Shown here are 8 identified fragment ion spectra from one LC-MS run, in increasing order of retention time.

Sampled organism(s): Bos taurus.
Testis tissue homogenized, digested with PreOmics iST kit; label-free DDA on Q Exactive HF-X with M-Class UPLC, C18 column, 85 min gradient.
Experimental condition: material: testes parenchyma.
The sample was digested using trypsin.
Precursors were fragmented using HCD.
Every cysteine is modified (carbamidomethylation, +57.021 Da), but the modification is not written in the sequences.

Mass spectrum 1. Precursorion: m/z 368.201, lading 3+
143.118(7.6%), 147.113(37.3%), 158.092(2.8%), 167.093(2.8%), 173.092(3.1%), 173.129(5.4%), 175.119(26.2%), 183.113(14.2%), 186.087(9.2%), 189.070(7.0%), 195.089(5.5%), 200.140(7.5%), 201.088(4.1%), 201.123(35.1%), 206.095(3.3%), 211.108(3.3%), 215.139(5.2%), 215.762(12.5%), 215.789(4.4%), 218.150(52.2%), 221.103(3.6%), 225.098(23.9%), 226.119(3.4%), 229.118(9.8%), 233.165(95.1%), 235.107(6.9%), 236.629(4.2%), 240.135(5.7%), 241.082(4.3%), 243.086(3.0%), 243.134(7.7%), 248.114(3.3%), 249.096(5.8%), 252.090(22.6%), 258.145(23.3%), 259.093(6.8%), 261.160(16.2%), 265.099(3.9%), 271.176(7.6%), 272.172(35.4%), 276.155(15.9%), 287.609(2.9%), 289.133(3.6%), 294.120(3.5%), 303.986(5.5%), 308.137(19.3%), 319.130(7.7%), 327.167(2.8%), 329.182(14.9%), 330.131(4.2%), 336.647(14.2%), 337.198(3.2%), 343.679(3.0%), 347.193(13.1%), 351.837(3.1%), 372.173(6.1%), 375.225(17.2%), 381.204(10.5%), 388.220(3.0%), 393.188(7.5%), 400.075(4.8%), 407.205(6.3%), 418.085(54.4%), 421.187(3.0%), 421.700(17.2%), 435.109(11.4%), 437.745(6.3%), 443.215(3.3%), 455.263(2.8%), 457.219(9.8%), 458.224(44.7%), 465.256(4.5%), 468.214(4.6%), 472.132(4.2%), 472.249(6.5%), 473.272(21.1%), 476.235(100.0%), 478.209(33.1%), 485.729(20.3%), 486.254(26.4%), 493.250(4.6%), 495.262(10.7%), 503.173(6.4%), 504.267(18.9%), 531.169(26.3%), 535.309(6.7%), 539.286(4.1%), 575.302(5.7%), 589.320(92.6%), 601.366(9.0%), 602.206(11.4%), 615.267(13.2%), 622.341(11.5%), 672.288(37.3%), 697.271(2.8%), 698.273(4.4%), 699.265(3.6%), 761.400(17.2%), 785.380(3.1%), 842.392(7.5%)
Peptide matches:
1. LDICKPQTK (0.90)
Share of listed intensity explained: 14% | Residues whose order the peaks leave open: P6-T8
Fragment matches:
- 147.113: y1
- 201.123: a2
- 211.108: b2-H2O
- 229.118: b2
- 381.204: y6++
- 437.745: y7++
- 455.263: y4-H2O
- 473.272: y4
- 486.254: y8-H2O++
- 495.262: y8++
- 601.366: y5
- 761.400: y6
Apparently also in the isolation window: MGAGLGHGMDR (3+, m/z 367.84): y1 175.119, b2 189.070, y3 421.187, y4 478.209, y5 615.267, y6 672.288, y8 842.392

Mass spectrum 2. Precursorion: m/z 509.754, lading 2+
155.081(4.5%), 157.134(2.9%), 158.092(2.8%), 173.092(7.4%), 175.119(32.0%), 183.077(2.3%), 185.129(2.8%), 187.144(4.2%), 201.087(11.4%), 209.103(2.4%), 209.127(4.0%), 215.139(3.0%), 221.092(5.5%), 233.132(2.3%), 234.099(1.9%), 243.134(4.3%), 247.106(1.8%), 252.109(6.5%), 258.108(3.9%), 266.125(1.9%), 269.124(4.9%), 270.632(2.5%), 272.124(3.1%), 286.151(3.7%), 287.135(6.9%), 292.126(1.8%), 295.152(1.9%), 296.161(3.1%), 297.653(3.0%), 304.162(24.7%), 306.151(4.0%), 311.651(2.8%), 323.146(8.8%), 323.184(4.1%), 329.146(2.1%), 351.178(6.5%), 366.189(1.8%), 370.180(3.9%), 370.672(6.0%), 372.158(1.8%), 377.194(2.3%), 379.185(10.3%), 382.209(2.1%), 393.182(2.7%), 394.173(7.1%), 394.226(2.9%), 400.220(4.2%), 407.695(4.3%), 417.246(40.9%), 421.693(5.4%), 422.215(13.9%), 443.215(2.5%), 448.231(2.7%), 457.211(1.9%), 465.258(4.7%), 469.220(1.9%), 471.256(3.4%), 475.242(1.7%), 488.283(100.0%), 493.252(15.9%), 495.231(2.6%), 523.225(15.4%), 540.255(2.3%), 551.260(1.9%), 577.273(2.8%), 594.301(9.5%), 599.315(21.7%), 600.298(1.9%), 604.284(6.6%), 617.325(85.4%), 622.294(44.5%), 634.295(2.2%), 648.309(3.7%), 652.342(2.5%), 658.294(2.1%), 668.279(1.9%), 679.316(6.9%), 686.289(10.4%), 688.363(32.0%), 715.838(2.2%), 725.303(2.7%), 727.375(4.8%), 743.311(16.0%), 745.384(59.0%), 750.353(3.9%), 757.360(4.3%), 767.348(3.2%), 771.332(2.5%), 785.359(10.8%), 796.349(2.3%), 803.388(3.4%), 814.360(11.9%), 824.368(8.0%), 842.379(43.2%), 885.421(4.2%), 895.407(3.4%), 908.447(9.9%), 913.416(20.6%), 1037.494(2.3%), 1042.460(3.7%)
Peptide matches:
1. LAEQCLER (0.90)
Share of listed intensity explained: 14% | Residues whose order the peaks leave open: L1-A2, E3-Q4
Fragment matches:
- 157.134: a2
- 158.092: y1-NH3
- 175.119: y1
- 185.129: b2
- 286.151: y2-H2O
- 287.135: y2-NH3
- 296.161: b3-H2O
- 304.162: y2
- 400.220: y3-NH3
- 417.246: y3
- 577.273: y4
Apparently also in the isolation window: VGGHAAEYGAEALER (3+, m/z 510.58): b4 351.178, b5 422.215, y4 488.283, b6 493.252, y5 617.325, b7 622.294, y6 688.363, y7 745.384, b8 785.359, b9 842.379, y8 908.447, b10 913.416, y9 1037.494, b11 1042.460

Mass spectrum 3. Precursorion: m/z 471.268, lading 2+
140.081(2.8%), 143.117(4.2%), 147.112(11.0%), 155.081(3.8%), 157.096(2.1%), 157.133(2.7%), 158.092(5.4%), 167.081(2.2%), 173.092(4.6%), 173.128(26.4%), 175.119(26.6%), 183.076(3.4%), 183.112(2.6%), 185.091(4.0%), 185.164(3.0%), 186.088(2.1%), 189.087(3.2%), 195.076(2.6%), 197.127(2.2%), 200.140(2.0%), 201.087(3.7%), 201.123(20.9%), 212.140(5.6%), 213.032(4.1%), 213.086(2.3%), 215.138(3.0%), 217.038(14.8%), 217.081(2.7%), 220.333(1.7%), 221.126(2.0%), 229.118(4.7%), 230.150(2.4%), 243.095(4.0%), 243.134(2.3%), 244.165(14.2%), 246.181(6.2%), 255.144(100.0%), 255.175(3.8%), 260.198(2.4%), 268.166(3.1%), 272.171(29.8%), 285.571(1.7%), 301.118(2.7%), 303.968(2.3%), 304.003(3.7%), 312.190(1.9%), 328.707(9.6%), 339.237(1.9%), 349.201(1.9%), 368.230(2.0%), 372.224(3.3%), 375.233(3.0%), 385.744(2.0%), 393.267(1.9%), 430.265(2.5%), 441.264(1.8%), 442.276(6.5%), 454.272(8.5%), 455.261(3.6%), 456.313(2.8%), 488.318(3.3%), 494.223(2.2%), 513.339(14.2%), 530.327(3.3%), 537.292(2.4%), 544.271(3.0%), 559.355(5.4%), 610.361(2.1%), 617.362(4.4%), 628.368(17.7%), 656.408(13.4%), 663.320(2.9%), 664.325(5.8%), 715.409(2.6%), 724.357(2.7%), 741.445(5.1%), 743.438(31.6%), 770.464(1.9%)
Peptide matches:
1. EALDGPIVK (0.90)
Share of listed intensity explained: 13% | Residues whose order the peaks leave open: E1-A2, P6-I7
Fragment matches:
- 147.112: y1
- 173.092: a2
- 183.076: b2-H2O
- 201.087: b2
- 246.181: y2
- 456.313: y4
- 513.339: y5
- 610.361: y6-H2O
- 628.368: y6
- 741.445: y7

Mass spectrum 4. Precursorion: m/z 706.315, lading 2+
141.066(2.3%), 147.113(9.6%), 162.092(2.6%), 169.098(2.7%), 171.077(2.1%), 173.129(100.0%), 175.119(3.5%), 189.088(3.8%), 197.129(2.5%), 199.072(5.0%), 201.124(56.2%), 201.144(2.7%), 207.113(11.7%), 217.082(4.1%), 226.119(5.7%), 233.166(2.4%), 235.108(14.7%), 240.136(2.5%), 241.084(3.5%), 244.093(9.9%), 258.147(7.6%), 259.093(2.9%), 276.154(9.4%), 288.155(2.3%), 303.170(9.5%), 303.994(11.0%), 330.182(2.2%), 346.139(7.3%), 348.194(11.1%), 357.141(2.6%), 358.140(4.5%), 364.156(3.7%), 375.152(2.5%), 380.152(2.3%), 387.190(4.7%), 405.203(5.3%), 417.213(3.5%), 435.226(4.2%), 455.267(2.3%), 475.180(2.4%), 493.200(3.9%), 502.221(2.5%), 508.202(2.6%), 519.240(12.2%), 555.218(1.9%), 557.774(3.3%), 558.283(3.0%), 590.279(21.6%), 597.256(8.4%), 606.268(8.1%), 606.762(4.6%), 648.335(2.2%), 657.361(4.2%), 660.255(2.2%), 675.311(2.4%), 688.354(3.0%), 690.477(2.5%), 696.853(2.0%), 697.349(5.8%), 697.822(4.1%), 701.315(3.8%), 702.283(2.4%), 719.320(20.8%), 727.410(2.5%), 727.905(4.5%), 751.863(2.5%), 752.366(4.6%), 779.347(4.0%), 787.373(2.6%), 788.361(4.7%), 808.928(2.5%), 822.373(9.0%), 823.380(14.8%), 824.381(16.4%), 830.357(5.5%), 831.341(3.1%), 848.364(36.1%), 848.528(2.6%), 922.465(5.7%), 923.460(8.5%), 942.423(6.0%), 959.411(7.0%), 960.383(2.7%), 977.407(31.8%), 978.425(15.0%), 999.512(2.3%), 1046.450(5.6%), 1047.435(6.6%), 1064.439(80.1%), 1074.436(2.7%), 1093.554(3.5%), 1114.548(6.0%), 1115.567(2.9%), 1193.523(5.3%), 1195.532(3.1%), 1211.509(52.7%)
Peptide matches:
1. SLFSEEEANEEK (0.99)
Share of listed intensity explained: 66% | Residues whose order the peaks leave open: S1-L2
Fragment matches:
- 147.113: y1
- 173.129: a2
- 189.088: int SE-CO
- 199.072: int SE-H2O
- 201.124: b2
- 207.113: int FS-CO
- 217.082: int SE
- 235.108: int FS
- 241.084: int EE-H2O
- 244.093: int NE
- 258.147: y2-H2O
- 259.093: int EE
- 276.154: y2
- 330.182: b3-H2O
- 348.194: b3
- 387.190: y3-H2O
- 405.203: y3
- 417.213: b4-H2O
- 435.226: b4
- 502.221: y4-NH3
- 519.240: y4
- 590.279: y5
- 597.256: y10-H2O++
- 701.315: y6-H2O
- 719.320: y6
- 830.357: y7-H2O
- 831.341: y7-NH3
- 848.364: y7
- 959.411: y8-H2O
- 960.383: y8-NH3
- 977.407: y8
- 1064.439: y9
- 1211.509: y10

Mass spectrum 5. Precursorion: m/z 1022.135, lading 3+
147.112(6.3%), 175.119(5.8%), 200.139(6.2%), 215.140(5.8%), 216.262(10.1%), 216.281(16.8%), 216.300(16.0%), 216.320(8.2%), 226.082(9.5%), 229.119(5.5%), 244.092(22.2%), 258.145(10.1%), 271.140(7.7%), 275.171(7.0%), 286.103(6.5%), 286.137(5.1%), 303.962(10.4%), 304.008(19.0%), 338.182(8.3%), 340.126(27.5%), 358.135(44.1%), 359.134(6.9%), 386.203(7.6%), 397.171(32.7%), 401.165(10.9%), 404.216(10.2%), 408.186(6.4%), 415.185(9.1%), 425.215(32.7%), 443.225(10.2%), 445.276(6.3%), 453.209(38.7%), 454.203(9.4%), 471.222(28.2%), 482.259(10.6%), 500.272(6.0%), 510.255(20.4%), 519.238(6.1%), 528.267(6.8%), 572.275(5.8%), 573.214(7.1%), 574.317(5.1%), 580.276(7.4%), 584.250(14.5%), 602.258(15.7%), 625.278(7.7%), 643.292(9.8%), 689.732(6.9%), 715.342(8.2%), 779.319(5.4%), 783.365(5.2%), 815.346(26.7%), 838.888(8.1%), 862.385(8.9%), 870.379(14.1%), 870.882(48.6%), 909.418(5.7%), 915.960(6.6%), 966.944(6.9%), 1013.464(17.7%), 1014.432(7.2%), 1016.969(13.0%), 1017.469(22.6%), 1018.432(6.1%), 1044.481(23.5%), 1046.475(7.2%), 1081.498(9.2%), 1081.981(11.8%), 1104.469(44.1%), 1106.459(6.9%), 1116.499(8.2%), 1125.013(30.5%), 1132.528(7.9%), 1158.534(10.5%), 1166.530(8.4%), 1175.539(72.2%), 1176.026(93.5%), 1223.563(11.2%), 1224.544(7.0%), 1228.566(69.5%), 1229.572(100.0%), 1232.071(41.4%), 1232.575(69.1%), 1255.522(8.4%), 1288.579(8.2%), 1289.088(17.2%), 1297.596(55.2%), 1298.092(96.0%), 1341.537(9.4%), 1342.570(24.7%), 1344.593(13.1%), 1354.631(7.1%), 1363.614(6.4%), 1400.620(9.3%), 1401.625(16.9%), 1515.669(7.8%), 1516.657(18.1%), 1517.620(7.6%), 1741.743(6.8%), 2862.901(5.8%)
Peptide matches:
1. ENNIMITSETNTEQNLKPEEETDQEK (0.99)
Share of listed intensity explained: 44% | Residues whose order the peaks leave open: E1-N2, T10-N11, T12-L16, P18-E20, E21-T22, Q24-E25
Fragment matches:
- 147.112: y1
- 226.082: b2-H2O
- 244.092: b2
- 258.145: y2-H2O
- 340.126: b3-H2O
- 358.135: b3
- 386.203: y3-H2O
- 404.216: y3
- 443.225: a4
- 453.209: b4-H2O
- 471.222: b4
- 519.238: y4
- 584.250: b5-H2O
- 602.258: b5
- 715.342: b6
- 909.418: y15++
- 1016.969: y17++
- 1017.469: y17++ isotope
- 1081.498: y18++
- 1104.469: y9
- 1116.499: b10-NH3
- 1125.013: y19++
- 1158.534: b20++
- 1166.530: y20-H2O++
- 1175.539: y20++
- 1223.563: y21-NH3++
- 1232.071: y21++
- 1232.575: y10
- 1288.579: y22-H2O++
- 1289.088: y22-NH3++
- 1297.596: y22++
- 1298.092: y22++ isotope
Apparently also in the isolation window: ELGDLDGDPSPEEDEGIQK (2+, m/z 1021.96): y2 275.171, b4 415.185, y4 445.276, b5 528.267, y5 574.317, b6 643.292, b8 815.346, y9 1044.481, y11 1228.566, y13 1400.620

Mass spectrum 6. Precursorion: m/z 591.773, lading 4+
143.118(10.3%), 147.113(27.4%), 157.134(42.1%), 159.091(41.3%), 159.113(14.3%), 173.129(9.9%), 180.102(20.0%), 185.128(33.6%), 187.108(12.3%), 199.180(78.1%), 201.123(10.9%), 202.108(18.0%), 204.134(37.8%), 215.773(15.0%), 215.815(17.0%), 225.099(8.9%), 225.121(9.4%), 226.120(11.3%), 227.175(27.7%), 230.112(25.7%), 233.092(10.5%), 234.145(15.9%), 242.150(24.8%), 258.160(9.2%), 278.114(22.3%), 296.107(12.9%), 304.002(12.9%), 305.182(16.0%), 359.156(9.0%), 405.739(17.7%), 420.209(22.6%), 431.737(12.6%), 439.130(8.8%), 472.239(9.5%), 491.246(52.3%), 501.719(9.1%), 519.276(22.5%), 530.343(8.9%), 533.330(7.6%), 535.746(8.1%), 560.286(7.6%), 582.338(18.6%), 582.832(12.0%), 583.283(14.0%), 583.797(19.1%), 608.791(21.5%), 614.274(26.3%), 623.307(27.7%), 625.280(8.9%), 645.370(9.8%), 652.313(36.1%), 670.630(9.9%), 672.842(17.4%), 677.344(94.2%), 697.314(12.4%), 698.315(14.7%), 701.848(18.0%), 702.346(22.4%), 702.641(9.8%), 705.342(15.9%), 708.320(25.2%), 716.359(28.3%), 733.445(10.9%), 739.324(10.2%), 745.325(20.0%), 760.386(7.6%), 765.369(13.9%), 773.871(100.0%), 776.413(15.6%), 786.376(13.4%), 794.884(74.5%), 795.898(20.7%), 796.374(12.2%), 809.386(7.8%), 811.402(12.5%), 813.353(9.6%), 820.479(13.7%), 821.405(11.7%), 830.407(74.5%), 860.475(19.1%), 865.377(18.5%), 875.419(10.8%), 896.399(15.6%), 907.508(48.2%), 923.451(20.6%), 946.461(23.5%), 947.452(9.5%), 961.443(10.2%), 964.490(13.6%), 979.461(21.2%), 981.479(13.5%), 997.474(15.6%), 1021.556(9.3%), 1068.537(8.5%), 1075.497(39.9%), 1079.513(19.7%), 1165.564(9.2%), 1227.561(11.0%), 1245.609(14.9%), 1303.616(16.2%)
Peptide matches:
1. LQNGDLDHMIPQHCSGELDGK (0.90)
Share of listed intensity explained: 13% | Residues whose order the peaks leave open: L1-Q2, N3-I10, P11-Q12, S15-D19
Fragment matches:
- 147.113: y1
- 187.108: y2-NH3
- 204.134: y2
- 225.121: b2-NH3
- 242.150: b2
- 501.719: y9++
- 608.791: b11-H2O++
- 614.274: y11++
- 623.307: b6-H2O
- 705.342: y7
- 708.320: y19+++
- 739.324: b7-NH3
- 865.377: y8
Apparently also in the isolation window: LAWVSHDSTVSVADASK (3+, m/z 591.63): b2 185.128, y2 234.145, y3 305.182, y4 420.209, y5 491.246, y7 677.344, y8 776.413, y10 964.490, b9 997.474, y13 1303.616

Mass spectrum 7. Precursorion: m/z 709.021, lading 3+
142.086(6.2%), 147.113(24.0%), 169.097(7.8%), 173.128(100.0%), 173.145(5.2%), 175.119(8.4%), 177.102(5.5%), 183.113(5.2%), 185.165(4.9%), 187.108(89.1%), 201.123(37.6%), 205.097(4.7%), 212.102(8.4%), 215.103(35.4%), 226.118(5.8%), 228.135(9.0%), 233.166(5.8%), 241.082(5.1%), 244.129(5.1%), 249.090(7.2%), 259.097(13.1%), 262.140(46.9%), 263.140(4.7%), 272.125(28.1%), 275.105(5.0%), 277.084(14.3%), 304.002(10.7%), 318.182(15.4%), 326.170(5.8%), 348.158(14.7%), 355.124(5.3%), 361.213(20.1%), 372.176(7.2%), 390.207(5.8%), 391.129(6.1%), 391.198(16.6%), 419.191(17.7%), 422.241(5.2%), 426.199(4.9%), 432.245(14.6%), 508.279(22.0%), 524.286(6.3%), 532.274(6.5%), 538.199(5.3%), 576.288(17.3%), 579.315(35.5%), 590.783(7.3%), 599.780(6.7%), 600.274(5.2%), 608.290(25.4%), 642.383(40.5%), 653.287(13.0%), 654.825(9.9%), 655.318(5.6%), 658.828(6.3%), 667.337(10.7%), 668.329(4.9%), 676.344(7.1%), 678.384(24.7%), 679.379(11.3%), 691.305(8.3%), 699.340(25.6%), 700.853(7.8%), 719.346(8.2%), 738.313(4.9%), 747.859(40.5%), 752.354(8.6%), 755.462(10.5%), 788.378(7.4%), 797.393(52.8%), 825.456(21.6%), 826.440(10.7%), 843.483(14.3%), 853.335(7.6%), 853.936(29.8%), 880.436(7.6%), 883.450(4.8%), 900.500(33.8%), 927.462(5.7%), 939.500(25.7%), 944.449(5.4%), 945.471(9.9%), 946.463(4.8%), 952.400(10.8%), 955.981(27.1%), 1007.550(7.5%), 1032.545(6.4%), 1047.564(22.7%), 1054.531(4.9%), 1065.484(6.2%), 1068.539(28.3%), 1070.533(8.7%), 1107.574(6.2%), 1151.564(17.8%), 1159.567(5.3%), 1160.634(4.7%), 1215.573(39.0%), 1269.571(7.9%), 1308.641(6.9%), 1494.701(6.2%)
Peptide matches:
1. DVGFIVGEGEDHDIPIGIDK (0.99)
Share of listed intensity explained: 38% | Residues whose order the peaks leave open: D1-V2, G9-D11, H12-D13, P15-I16, G17-I18
Fragment matches:
- 147.113: y1
- 187.108: a2
- 215.103: b2
- 244.129: a3
- 262.140: y2
- 272.125: b3
- 318.182: int GFI
- 326.170: int DIP
- 391.198: a4
- 419.191: b4
- 432.245: y4
- 532.274: b5
- 642.383: y6
- 654.825: y12++
- 719.346: y13++
- 747.859: y14++
- 755.462: y7
- 788.378: y15-H2O++
- 797.393: y15++
- 853.936: y16++
- 927.462: y17++
- 955.981: y18++
- 1007.550: y9
- 1308.641: y12
- 1494.701: y14
Apparently also in the isolation window: TVM(+15.99)ENFVAFVDK (2+, m/z 708.35): b2 201.123, b3 348.158, y4 508.279, y5 579.315, y6 678.384, b6 738.313, y7 825.456, y9 1068.539, y10 1215.573

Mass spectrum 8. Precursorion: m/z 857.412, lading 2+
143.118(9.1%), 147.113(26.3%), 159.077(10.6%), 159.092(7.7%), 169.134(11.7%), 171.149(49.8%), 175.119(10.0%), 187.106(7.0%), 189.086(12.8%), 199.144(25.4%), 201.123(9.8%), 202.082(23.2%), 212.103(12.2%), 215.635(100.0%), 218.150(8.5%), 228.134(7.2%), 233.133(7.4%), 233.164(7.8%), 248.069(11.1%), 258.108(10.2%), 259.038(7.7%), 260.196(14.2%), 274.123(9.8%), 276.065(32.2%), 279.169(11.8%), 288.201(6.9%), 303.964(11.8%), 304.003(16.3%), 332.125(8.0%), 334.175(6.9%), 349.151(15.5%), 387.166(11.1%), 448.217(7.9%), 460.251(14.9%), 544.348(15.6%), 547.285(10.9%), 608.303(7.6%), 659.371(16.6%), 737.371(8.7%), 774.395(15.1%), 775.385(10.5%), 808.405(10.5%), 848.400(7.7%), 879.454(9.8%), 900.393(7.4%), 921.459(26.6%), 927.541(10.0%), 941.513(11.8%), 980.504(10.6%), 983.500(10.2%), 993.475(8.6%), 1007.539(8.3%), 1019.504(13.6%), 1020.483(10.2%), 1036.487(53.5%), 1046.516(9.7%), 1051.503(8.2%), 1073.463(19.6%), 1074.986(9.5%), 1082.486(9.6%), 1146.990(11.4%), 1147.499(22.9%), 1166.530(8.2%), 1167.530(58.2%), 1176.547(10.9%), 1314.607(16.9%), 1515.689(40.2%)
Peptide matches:
1. VVSNFMDFDDNGLLK (0.99)
Share of listed intensity explained: 38% | Residues whose order the peaks leave open: S3-N4, N11-L13
Fragment matches:
- 147.113: y1
- 171.149: a2
- 199.144: b2
- 260.196: y2
- 349.151: int SNF
- 448.217: int VSNF
- 544.348: y5
- 547.285: b5
- 659.371: y6
- 774.395: y7
- 848.400: precursor-H2O++
- 921.459: y8
- 1036.487: y9
- 1167.530: y10
- 1314.607: y11
- 1515.689: y13